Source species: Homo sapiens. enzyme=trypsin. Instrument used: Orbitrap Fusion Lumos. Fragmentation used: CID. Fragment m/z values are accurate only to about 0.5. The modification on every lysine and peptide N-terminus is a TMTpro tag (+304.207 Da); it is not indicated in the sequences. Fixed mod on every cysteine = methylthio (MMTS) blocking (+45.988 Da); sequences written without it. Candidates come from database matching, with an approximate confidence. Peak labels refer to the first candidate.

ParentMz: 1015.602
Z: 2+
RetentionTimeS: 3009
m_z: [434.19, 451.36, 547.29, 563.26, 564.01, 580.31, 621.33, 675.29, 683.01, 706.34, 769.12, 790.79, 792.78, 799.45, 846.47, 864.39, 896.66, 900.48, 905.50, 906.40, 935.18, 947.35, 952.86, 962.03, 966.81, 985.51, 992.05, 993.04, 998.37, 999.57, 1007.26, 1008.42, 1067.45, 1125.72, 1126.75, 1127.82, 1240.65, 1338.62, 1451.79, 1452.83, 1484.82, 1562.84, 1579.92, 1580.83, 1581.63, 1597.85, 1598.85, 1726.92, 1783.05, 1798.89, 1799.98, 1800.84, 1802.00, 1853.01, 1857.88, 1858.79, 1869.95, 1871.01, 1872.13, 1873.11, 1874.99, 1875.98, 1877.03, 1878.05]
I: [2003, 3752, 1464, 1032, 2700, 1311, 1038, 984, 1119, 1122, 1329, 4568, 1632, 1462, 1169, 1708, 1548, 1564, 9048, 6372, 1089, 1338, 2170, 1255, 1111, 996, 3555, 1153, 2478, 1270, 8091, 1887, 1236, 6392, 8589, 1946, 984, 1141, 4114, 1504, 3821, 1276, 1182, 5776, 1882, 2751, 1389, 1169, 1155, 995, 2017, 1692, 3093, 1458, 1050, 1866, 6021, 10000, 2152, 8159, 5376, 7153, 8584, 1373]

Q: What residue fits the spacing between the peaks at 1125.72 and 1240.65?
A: Gap: 114.93 | Match: aspartate (D) | Residue mass: 115.03

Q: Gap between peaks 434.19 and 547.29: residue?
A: Gap: 113.10 | Match: leucine or isoleucine (L/I) | Residue mass: 113.08

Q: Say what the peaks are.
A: 451.36: y1+, 580.31: y2+, 1125.72: y4+, 1240.65: y5+, 434.19: b1+, 547.29: b2+, 905.50: b5+, 1579.92: b8+, 1562.84: b8-NH3+, 563.26: y4++ or y2-NH3+, 906.40: b5+ isotope

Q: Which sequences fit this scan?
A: {"ELNEDKLEK": "near certain"}

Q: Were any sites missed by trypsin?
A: Missed cleavage count: 1; located after K6.

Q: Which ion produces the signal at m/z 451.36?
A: m/z 451.36 is identified as y1+, representing the last residue (K), charge 1+.

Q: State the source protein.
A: Nucleolar protein 56 (NOP56, O00567), residues 222 to 230.